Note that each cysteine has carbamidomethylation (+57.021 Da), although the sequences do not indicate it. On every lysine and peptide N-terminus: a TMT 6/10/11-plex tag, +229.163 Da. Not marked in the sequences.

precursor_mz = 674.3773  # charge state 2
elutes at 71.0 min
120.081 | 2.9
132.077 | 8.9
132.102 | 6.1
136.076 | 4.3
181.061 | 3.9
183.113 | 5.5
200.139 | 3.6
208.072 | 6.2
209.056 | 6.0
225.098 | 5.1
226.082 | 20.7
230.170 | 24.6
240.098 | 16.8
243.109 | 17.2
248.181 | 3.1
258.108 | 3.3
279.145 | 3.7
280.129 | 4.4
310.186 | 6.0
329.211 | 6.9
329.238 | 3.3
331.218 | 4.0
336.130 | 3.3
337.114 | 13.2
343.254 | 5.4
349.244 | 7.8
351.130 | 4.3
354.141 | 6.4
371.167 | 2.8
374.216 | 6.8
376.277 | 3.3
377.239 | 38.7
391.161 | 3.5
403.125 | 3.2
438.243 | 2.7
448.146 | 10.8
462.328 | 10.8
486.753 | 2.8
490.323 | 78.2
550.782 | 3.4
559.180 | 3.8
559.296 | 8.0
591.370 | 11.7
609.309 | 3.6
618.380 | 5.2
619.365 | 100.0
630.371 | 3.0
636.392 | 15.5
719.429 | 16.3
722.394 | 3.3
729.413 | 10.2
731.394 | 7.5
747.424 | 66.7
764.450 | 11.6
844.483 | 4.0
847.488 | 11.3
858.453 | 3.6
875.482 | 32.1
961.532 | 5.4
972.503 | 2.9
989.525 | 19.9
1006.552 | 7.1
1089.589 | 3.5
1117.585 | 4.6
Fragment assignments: [(132.102, "y1"), (377.239, "b1"), (490.323, "b2"), (619.365, "b3"), (747.424, "b4"), (875.482, "b5"), (989.525, "b6"), (1117.585, "b7"), (729.413, "b4-H2O"), (858.453, "b5-NH3"), (972.503, "b6-NH3"), (349.244, "a1"), (462.328, "a2"), (591.370, "a3"), (719.429, "a4"), (847.488, "a5"), (961.532, "a6"), (1089.589, "a7"), (240.098, "internal EQ-H2O"), (243.109, "internal QN"), (258.108, "internal EQ"), (371.167, "internal QQN"), (120.081, "imm(F)"), (230.170, "tag ion")]
Likeliest peptide: FLEQQNQVL, firm
PTMs: only the fixed ones
Chemical formula: C58[13C]4H99N14[15N]O18
Matched intensity: 68%
Cleavages seen: 8 of 8
Neutral mass: 1346.740 Da
Peptide ends: one end was not made by the enzyme

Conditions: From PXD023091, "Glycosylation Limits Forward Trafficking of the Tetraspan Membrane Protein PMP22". The material is from Homo sapiens. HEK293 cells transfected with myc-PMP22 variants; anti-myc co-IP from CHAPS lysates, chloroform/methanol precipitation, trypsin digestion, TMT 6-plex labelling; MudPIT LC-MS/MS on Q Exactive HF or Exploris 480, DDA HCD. Recorded for this sample: strain: HEK293; material: cell lysate; treatment: anti-myc co-immunoprecipitation (PMP22 bait); extract: anti-myc immunoprecipitate; method: TMT 6-plex, MudPIT LC-MS/MS. The proteins were cleaved with trypsin. Precursors were fragmented using HCD.